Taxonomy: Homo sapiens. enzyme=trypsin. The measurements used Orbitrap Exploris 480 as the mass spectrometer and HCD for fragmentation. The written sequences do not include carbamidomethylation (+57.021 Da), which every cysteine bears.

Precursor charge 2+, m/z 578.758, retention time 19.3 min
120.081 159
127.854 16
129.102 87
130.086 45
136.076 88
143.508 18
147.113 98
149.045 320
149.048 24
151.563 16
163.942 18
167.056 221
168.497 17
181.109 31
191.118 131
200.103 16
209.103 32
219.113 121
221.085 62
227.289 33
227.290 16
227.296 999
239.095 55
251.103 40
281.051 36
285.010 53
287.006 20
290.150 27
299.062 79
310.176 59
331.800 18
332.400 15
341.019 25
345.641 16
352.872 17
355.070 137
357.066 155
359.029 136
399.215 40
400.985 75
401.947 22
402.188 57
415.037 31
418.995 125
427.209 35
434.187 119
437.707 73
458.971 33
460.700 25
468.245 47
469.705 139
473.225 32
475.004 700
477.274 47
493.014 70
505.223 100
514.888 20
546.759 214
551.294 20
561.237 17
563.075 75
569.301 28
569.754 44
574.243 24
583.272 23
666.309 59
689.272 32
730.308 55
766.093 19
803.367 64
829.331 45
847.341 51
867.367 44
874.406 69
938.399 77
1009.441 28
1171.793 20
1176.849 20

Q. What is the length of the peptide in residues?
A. Length: 10 residues.

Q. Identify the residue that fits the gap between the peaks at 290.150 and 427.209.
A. The separation is 137.059, consistent with histidine (H) at residue mass 137.059.

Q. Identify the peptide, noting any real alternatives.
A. FAAHM(+15.99)DGTYK (confidence 99%)

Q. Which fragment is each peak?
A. 546.759 parent-64^2+; 120.081 immonium F; 469.705 y8^2+; 191.118 a2; 219.113 b2; 434.187 y7^2+; 505.223 y9^2+; 147.113 y1; 136.076 immonium Y; 129.102 y1-18; 938.399 y8; 437.707 y8-64^2+; 874.406 y8-64; 803.367 y7-64; 310.176 y2; 666.309 y6-64; 402.188 y7-64^2+; 730.308 y6; 847.341 b8; 468.245 y4; 130.086 y1-17; 829.331 b8-18; 569.754 parent-18^2+; 867.367 y7; 399.215 a4; 427.209 b4; 689.272 b6; 473.225 y9-64^2+; 1009.441 y9; 290.150 b3; 460.700 y8-18^2+; 574.243 b5; 583.272 y5